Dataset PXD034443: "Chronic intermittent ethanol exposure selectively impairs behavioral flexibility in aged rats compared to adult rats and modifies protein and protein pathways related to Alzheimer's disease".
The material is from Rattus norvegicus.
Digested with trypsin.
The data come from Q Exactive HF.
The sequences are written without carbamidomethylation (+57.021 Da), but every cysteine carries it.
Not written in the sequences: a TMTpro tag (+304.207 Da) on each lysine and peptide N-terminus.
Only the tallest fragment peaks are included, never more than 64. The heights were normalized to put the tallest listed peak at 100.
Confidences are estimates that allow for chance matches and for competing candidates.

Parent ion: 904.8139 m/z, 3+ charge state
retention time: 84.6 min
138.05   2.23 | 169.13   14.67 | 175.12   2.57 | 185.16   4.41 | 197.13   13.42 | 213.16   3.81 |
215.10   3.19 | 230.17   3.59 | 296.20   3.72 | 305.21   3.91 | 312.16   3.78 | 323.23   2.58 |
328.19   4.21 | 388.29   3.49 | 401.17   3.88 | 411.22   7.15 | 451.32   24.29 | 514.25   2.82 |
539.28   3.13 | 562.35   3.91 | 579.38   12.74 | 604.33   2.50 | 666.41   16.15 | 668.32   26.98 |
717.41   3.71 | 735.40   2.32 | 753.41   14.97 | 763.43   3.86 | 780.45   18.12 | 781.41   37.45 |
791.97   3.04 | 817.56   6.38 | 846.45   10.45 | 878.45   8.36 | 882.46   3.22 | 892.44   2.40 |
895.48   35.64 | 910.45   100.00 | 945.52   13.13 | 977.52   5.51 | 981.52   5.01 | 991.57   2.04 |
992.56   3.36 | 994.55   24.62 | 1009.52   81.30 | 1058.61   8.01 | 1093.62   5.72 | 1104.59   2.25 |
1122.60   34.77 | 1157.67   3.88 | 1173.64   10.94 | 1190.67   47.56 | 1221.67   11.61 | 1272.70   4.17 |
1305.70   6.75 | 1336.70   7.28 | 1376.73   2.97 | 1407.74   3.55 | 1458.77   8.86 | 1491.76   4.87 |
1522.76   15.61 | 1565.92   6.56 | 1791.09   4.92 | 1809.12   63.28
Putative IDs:
#1 SM[Oxidation]EIEVLVDADPVVDNSQK: 99%
Modified residues: oxidation on M2
Elemental formula: C104[13C]14H196N24[15N]4O41S
Precursor error: +0.5 ppm
Share of listed intensity explained: 87%
Backbone bonds with an ion: 17 of 18
Protein match: Cytosolic acyl coenzyme A thioester hydrolase (Acot7, Q64559)
Position in protein: 304-322
Species: Rattus norvegicus
Order not shown by the fragments: S1-M2
Assignments:
* 169.13 = internal PV-CO
* 185.16 = internal VL-CO
* 197.13 = internal PV
* 213.16 = internal VL
* 215.10 = internal VD
* 296.20 = internal PVV
* 305.21 = intact tag
* 312.16 = internal DPV
* 328.19 = internal LVD
* 401.17 = internal VDAD
* 411.22 = internal DPVV
* 451.32 = y_1
* 539.28 = b_2
* 562.35 = y_2-NH3
* 579.38 = y_2
* 604.33 = b_3-CH4SO
* 666.41 = y_3
* 668.32 = b_3
* 717.41 = b_4-CH4SO
* 753.41 = a_4
* 763.43 = y_4-NH3
* 780.45 = y_4
* 781.41 = b_4
* 846.45 = b_5-CH4SO
* 878.45 = y_5-NH3
* 882.46 = a_5
* 892.44 = b_5-H2O
* 895.48 = y_5
* 910.45 = b_5
* 945.52 = b_6-CH4SO
* 977.52 = y_6-NH3
* 981.52 = a_6
* 994.55 = y_6
* 1009.52 = b_6
* 1058.61 = b_7-CH4SO
* 1093.62 = y_7
* 1104.59 = b_7-H2O
* 1122.60 = b_7
* 1157.67 = b_8-CH4SO
* 1173.64 = y_8-NH3
* 1190.67 = y_8
* 1221.67 = b_8
* 1272.70 = b_9-CH4SO
* 1305.70 = y_9
* 1336.70 = b_9
* 1376.73 = y_10
* 1407.74 = b_10
* 1458.77 = b_11-CH4SO
* 1491.76 = y_11
* 1522.76 = b_11